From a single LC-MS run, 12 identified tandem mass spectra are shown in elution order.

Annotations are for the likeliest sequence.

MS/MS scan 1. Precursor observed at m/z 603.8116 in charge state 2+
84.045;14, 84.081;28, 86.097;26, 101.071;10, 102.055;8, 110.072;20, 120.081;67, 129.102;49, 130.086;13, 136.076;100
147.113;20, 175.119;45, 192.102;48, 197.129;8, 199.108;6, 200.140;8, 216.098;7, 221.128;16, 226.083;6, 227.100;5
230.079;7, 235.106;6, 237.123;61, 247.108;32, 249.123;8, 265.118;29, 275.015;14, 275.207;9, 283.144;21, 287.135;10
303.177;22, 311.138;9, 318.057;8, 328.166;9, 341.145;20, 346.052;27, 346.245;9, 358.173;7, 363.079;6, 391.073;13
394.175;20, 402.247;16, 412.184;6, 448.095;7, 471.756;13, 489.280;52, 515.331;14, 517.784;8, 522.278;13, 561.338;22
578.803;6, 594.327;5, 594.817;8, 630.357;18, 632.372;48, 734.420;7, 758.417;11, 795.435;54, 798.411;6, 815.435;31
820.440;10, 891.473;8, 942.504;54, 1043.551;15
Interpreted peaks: 147.113: y1 +K, 275.207: y2 +K, 346.245: y3 +A, 561.338: y5 +SQ, 632.372: y6 +A, 795.435: y7 +Y, 942.504: y8 +F, 471.756: y8++, 1043.551: y9 +T, 522.278: y9++, 265.118: b2 +YT, 412.184: b3 +F, 129.102: y1-H2O, 130.086: y1-NH3, 247.108: b2-H2O, 394.175: b3-H2O, 237.123: a2, 200.140: int(AK), 216.098: int(SQ), 221.128: int(TF-CO), 235.106: int(YA), 249.123: int(TF), 283.144: int(FY-CO), 287.135: int(ASQ), 311.138: int(FY), 358.173: int(ASQA), 84.045: Imm-Q-NH3, 84.081: Imm-K-NH3, 101.071: Imm-Q, 120.081: Imm-F, 136.076: Imm-Y
Possible peptides:
* YTFYASQAKK - 99%

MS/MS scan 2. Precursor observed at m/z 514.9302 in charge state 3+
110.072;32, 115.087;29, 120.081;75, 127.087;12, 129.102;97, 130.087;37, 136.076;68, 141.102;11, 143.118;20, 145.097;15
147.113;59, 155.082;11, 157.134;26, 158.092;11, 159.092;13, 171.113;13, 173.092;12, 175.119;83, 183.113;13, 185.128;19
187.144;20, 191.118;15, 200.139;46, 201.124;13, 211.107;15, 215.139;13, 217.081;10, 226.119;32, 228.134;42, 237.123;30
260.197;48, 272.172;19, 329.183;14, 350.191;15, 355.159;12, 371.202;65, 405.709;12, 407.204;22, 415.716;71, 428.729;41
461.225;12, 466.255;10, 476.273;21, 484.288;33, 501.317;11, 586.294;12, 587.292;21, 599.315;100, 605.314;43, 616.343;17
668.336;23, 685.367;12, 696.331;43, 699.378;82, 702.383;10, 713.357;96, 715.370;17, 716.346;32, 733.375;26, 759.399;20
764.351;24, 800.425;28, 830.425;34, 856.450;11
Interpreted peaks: 147.113: y1 +K, 260.197: y2 +L, 476.273: y4 +SE, 605.314: y5 +E, 733.375: y6 +Q, 830.425: y7 +P, 415.716: y7++, 371.202: b3 +RVD, 484.288: b4 +L, 599.315: b5 +D, 713.357: b6 +N, 405.709: b7++ +P, 129.102: y1-H2O, 130.087: y1-NH3, 716.346: y6-NH3, 407.204: y7-NH3++, 120.081: b2-NH3++, 696.331: b6-NH3, 461.225: b8-NH3++, 685.367: a6, 217.081: int(ES), 226.119: int(PQ), 355.159: int(PQE)
Possible peptides:
* RVDLDNPQESELK - 99%

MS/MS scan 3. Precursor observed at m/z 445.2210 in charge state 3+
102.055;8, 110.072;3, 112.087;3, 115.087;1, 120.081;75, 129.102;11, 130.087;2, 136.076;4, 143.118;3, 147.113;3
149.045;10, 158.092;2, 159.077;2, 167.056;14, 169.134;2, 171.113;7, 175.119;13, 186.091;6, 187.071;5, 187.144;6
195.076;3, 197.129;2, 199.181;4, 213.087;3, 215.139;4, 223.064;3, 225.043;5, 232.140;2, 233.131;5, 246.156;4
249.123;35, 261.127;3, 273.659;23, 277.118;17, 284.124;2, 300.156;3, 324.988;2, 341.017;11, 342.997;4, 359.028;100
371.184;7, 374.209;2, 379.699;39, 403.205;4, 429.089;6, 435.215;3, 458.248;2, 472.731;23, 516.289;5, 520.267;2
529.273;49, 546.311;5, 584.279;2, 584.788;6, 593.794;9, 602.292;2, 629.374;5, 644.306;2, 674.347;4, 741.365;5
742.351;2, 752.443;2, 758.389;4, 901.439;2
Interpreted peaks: 175.119: y1 +R, 546.311: y5, 273.659: y5++, 758.389: y7 +PD, 379.699: y7++, 472.731: y9++ +GE, 529.273: y10++ +L, 593.794: y11++ +E, 277.118: b2 +FE, 158.092: y1-NH3, 458.248: y4-NH3, 644.306: y6-NH3, 741.365: y7-NH3, 371.184: y7-NH3++, 435.215: y8-H2O++, 520.267: y10-H2O++, 584.788: y11-H2O++, 249.123: a2, 143.118: int(LG-CO), 159.077: int(AS), 171.113: int(LG), 187.071: int(GE), 213.087: int(PD), 284.124: int(GEP), 300.156: int(ELG), 584.279: int(PDASGR), 102.055: Imm-E, 112.087: Imm-R-NH3, 120.081: Imm-F
Possible peptides:
* FELGEPDASGRR - 99%

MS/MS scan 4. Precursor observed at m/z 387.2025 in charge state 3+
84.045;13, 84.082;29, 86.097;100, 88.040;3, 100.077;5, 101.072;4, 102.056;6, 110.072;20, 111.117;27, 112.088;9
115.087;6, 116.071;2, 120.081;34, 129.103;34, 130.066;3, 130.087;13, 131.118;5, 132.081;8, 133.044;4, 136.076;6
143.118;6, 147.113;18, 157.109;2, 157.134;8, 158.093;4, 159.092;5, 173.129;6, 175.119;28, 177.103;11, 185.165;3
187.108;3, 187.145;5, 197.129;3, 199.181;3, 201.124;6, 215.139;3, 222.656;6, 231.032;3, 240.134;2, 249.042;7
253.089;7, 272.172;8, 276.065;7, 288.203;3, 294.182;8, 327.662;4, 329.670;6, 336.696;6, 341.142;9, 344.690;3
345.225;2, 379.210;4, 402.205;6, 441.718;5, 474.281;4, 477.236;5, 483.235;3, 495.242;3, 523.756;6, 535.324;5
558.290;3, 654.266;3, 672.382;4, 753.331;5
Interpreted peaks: 147.113: y1 +K, 294.182: y2 +F, 197.129: y3++ +V, 535.324: y5 +AA, 672.382: y6 +H, 336.696: y6++, 523.756: y9++ +C(cam)DV, 129.103: y1-H2O, 130.087: y1-NH3, 379.210: int(VHAA), 84.082: Imm-K-NH3, 86.097: Imm-L/I, 88.040: Imm-D, 110.072: Imm-H, 120.081: Imm-F, 133.044: Imm-C(cam)
Possible peptides:
* LC(cam)DVHAAVFK - 99%

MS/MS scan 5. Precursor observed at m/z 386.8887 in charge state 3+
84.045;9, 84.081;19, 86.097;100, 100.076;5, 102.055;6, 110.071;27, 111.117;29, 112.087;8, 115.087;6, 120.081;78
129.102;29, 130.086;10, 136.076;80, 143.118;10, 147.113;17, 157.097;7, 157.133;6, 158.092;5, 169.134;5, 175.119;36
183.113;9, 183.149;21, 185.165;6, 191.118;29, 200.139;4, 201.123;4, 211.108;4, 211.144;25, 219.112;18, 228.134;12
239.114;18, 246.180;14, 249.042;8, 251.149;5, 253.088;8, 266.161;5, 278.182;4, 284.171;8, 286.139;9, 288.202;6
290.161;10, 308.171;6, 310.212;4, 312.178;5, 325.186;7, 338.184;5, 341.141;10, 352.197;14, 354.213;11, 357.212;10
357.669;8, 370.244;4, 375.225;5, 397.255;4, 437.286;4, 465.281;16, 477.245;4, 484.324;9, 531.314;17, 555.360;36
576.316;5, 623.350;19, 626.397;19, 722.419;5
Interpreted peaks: 147.113: y1 +K, 246.180: y2 +V, 375.225: y3 +E, 531.314: y5 +GV, 266.161: y5++, 239.114: b2 +HT, 352.197: b3 +L, 465.281: b4 +L, 129.102: y1-H2O, 130.086: y1-NH3, 357.212: y3-H2O, 437.286: a4, 286.139: int(GVE), 84.045: Imm-E-H2O, 84.081: Imm-K-NH3, 86.097: Imm-L/I, 102.055: Imm-E, 110.071: Imm-H, 136.076: Imm-Y
Possible peptides:
* HTLLYGVEVK - 99%
Likely co-fragmented peptide: INPLVPELHK (3+, m/z 387.23): 228.134: b2, 284.171: y2, 325.186: b3, 397.255: y3, 623.350: y5, 722.419: y6

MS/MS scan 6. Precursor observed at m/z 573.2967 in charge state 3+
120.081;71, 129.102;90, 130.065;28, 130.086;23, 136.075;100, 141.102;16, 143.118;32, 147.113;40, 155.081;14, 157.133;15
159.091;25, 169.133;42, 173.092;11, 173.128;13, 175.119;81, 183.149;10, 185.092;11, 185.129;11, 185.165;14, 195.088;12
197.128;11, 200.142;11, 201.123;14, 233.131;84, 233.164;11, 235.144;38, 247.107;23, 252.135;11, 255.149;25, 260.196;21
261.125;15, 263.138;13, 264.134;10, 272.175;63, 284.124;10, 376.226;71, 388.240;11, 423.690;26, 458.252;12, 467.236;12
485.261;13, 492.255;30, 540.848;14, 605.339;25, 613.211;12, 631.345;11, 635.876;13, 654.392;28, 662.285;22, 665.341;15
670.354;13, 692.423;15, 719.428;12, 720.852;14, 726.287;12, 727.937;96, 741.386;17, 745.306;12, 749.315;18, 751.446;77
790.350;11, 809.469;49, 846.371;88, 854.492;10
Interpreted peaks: 147.113: y1 +K, 260.196: y2 +I, 654.392: y6, 751.446: y7 +P, 376.226: y7++, 613.211: b5, 726.287: b6 +I, 129.102: y1-H2O, 130.086: y1-NH3, 790.350: b8-CH4SO, 492.255: int(PGVTH), 605.339: int(PGVTHI), 120.081: Imm-F
Possible peptides:
* M(ox)FTC(cam)GIAGLPGVTHIK - 90%

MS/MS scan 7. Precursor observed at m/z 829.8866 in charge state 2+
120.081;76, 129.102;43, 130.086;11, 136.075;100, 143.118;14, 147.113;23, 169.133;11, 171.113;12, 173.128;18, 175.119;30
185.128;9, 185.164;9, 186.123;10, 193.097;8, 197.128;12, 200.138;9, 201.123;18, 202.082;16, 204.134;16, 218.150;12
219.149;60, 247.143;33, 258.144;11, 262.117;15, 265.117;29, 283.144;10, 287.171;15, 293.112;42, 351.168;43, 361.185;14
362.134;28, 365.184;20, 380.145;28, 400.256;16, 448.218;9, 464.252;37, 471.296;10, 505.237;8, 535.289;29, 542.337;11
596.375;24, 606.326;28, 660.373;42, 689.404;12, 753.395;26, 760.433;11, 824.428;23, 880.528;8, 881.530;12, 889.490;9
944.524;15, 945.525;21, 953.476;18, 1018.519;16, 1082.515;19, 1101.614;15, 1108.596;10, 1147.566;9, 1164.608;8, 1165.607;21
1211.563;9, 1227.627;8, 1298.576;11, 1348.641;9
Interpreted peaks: 147.113: y1 +K, 204.134: y2 +G, 351.168: y3 +M(ox), 464.252: y4 +I, 535.289: y5 +A, 606.326: y6 +A, 753.395: y7 +F, 824.428: y8 +A, 953.476: y9 +E, 1082.515: y10 +E, 1211.563: y11 +E, 1298.576: y12 +S, 247.143: b2 +VF, 361.185: b3 +N, 448.218: b4 +S, 129.102: y1-H2O, 130.086: y1-NH3, 186.123: y2-H2O, 287.171: y3-CH4SO, 400.256: y4-CH4SO, 760.433: y8-CH4SO, 1018.519: y10-CH4SO, 1147.566: y11-CH4SO, 1348.641: y13-CH4SO, 219.149: a2, 120.081: Imm-F
Possible peptides:
* VFNSEEEAFAAIM(ox)GK - 99%

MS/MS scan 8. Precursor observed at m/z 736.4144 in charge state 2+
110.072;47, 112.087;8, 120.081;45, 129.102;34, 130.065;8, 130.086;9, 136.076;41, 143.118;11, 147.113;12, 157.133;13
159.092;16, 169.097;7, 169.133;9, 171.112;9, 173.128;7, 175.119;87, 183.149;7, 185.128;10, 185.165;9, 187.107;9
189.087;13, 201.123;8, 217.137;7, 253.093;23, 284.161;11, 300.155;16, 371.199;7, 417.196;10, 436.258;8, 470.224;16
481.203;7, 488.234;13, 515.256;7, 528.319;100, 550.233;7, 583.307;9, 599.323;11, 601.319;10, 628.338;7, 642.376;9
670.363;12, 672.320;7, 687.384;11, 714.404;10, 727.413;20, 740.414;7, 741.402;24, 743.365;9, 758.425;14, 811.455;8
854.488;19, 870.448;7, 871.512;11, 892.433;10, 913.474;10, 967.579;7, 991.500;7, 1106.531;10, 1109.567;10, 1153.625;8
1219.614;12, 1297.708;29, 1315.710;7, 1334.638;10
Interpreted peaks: 175.119: y1 +R, 687.384: y6, 758.425: y7 +A, 871.512: y8 +I, 436.258: y8++, 528.319: y10++ +AL, 642.376: y12++ +ID, 189.087: b2 +ST, 417.196: b4 +ID, 488.234: b5 +A, 601.319: b6 +L, 714.404: b7 +I, 1297.708: b13, 599.323: y5-NH3, 670.363: y6-NH3, 740.414: y7-H2O, 741.402: y7-NH3, 371.199: y7-NH3++, 854.488: y8-NH3, 1153.625: y11-NH3, 284.161: b3-H2O, 470.224: b5-H2O, 583.307: b6-H2O, 727.413: p-H2O++, 143.118: int(GL-CO), 157.133: int(AL-CO), 171.112: int(GL), 185.128: int(AL), 300.155: int(IDA), 112.087: Imm-R-NH3
Possible peptides:
* STIDALIAAGLRDR - 99%

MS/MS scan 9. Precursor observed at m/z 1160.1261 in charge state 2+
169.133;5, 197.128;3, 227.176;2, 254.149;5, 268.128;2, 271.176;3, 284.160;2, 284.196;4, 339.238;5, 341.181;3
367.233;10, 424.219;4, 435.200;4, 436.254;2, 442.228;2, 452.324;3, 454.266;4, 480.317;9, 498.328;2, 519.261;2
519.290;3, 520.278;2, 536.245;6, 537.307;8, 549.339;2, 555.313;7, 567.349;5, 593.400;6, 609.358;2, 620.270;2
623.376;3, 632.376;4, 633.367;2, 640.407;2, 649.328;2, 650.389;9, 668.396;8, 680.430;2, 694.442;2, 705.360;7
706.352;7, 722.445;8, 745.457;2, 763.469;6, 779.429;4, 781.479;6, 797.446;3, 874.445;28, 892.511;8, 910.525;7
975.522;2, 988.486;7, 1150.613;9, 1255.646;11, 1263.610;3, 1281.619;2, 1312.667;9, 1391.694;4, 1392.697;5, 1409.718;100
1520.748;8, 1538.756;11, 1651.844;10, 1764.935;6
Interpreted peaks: 435.200: y4, 536.245: y5 +T, 649.328: y6 +L, 706.352: y7 +G, 874.445: y9 +PA, 988.486: y10 +N, 1255.646: y13 +PGL, 1312.667: y14 +G, 1409.718: y15 +P, 705.360: y15++, 1538.756: y16 +E, 1651.844: y17 +L, 1764.935: y18 +L, 442.228: b5, 555.313: b6 +L, 668.396: b7 +L, 781.479: b8 +L, 910.525: b9 +E, 1391.694: y15-H2O, 1392.697: y15-NH3, 1520.748: y16-H2O, 268.128: b3-H2O, 424.219: b5-H2O, 537.307: b6-H2O, 650.389: b7-H2O, 763.469: b8-H2O, 892.511: b9-H2O, 169.133: int(PV-CO), 197.128: int(PV), 227.176: int(LL), 254.149: int(PVG), 284.160: int(SPV), 284.196: int(GLL), 341.181: int(SPVG), 367.233: int(PVGL), 480.317: int(PVGLL), 593.400: int(PVGLLL)
Possible peptides:
* TSPVGLLLEPGPGLNPAGLTC(cam)GAK - 99%

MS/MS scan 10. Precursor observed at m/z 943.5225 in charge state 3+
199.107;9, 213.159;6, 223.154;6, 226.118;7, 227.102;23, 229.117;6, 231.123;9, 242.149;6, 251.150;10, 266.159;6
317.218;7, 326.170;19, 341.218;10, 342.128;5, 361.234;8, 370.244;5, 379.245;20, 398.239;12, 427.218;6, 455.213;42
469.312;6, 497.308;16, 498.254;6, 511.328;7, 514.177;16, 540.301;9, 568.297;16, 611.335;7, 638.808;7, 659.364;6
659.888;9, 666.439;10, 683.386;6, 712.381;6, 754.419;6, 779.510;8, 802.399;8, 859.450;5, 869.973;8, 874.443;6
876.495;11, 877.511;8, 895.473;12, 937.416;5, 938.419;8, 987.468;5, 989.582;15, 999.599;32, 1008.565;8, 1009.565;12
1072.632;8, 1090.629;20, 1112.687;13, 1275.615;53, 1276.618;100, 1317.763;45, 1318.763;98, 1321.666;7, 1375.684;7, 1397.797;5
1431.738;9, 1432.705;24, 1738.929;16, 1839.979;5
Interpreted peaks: 317.218: y3 +AVK, 666.439: y6 +HLV, 779.510: y7 +I, 999.599: y9 +GY, 1112.687: y10 +I, 1397.797: y13 +GDL, 1738.929: y16 +PED, 869.973: y16++, 1839.979: y17 +T, 266.159: b2 +KH, 379.245: b3 +I, 876.495: b8, 989.582: b9 +I, 1090.629: b10 +T, 1431.738: b13 +PED, 802.399: b15++ +GD, 361.234: b3-H2O, 1072.632: b10-H2O, 326.170: int(IPD), 342.128: int(PED), 427.218: int(PDLT), 498.254: int(PDLTA), 514.177: int(PEDGD), 611.335: int(PDLTAI)
Possible peptides:
* KHIPDLTAITPEDGDLIGYIHLVAVK - 90%

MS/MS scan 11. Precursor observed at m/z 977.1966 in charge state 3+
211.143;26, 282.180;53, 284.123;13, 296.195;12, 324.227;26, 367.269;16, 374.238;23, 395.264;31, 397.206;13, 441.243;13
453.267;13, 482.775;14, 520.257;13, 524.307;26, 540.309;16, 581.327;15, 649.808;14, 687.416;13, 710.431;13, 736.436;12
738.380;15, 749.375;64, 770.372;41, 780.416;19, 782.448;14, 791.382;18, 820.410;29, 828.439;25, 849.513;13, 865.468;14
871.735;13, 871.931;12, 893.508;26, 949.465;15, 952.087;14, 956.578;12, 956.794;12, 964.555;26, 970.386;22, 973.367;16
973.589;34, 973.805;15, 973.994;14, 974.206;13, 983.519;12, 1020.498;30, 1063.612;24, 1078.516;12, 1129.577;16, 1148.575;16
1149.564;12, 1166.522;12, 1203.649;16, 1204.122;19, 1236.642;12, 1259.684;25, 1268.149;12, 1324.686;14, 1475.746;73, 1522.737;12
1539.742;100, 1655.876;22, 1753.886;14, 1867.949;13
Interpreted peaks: 374.238: y3 +NIK, 749.375: y6 +PYD, 820.410: y7 +A, 949.465: y8 +E, 1020.498: y9 +A, 1148.575: y10 +K, 1539.742: y13 +PFM(ox), 770.372: y13++, 1753.886: y15 +TI, 983.519: y17++ +VL, 1203.649: y22++, 1268.149: y23++ +E, 1324.686: y24++ +L, 282.180: b3 +API, 395.264: b4 +L, 524.307: b5 +E, 581.327: b6 +G, 780.416: b8 +AQ, 893.508: b9 +L, 964.555: b10 +A, 1063.612: b11 +V, 1475.746: y13-CH4SO, 1522.737: y13-NH3, 738.380: y13-CH4SO++, 367.269: a4, 211.143: int(PI), 324.227: int(PIL), 453.267: int(PILE), 520.257: int(PFM(ox)K)
Possible peptides:
* APILEGAQLAVLTIPFM(ox)KAEAPYDNIK - 99%

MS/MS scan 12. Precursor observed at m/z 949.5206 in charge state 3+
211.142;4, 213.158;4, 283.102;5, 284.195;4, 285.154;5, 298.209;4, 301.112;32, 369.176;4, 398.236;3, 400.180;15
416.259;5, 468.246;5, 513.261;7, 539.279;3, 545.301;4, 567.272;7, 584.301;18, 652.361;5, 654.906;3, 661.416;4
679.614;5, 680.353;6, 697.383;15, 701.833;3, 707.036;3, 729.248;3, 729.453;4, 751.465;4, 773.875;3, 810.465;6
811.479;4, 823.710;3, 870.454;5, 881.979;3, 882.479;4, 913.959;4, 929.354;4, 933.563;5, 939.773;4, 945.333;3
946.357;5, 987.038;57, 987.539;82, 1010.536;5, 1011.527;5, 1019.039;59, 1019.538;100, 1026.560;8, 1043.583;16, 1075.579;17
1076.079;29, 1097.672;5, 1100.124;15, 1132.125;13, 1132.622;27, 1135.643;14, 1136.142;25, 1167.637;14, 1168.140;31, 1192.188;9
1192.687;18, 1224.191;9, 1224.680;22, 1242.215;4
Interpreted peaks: 416.259: y4, 545.301: y5 +E, 870.454: y8 +PVE, 1026.560: y9 +R, 913.959: y17++, 1019.039: y19++ +PL, 1075.579: y20++ +L, 1132.125: y21++ +L, 1167.637: y22++ +A, 1224.191: y23++ +L, 301.112: b3 +DGQ, 400.180: b4 +V, 513.261: b5 +L, 584.301: b6 +A, 697.383: b7 +L, 810.465: b8 +L, 987.038: y19-CH4SO++, 1043.583: y20-CH4SO++, 1100.124: y21-CH4SO++, 1135.643: y22-CH4SO++, 1192.188: y23-CH4SO++, 283.102: b3-H2O, 567.272: b6-NH3, 680.353: b7-NH3, 284.195: int(VLA), 285.154: int(GQV), 298.209: int(LAL), 398.236: int(GQVL), 987.539: y19-CH4SO++ isotope, 1019.538: y19++ isotope, 1076.079: y20++ isotope, 1132.622: y21++ isotope, 1136.142: y22-CH4SO++ isotope, 1168.140: y22++ isotope, 1192.687: y23-CH4SO++ isotope
Possible peptides:
* DGQVLALLPLPIAGLM(ox)SDRPVEEVAAR - 90%

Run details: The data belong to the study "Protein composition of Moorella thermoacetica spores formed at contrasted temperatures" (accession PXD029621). The sample material stems from Moorella thermoacetica ATCC 39073. Experimental condition: strain: ATCC 39073; material: spores; treatment: sporulation at 55 °C; medium: meat liver agar; extract: total spore protein extract. Protease for the digest: trypsin. Acquisition details: instrument Exactive Plus, fragmentation HCD.